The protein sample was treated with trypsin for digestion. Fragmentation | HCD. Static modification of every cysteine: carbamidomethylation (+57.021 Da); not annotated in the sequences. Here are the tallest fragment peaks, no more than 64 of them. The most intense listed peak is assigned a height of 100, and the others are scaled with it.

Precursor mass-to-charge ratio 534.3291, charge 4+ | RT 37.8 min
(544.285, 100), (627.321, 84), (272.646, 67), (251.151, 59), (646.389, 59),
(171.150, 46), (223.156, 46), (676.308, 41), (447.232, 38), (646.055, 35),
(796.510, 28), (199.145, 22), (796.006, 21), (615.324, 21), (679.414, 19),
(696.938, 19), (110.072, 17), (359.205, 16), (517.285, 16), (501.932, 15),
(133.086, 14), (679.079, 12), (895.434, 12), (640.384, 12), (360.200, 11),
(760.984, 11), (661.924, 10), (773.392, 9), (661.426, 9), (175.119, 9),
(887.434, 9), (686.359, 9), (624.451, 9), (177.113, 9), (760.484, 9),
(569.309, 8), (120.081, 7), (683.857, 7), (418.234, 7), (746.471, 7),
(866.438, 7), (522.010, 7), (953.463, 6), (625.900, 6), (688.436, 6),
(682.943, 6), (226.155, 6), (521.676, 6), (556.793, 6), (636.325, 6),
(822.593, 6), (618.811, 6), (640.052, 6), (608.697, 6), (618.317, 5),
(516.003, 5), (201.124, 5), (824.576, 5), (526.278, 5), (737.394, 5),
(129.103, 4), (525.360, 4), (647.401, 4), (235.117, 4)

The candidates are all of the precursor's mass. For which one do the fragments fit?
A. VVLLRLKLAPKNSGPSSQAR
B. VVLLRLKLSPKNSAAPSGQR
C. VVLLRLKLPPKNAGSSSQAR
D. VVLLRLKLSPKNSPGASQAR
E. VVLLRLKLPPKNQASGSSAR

Option B. Number of matched b and y ions: 5 for A, 16 for B, 5 for C, 10 for D and 5 for E.

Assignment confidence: 0.99
Ion assignments:
  171.150 a2
  175.119 y1
  199.145 b2
  272.646 y5^2
  360.200 y3
  447.232 y4
  526.278 y5-H2O
  544.285 y5
  556.793 y11^2
  569.309 internal PKNSAA
  615.324 y6
  646.055 y18^3
  646.389 y18^3+i
  679.079 y19^3
  679.414 y19^3+i
  686.359 y7
  760.484 b14^2
  760.984 b14^2+i
  773.392 y8
  796.006 b15^2
  796.510 b15^2+i
  822.593 b7
  887.434 y9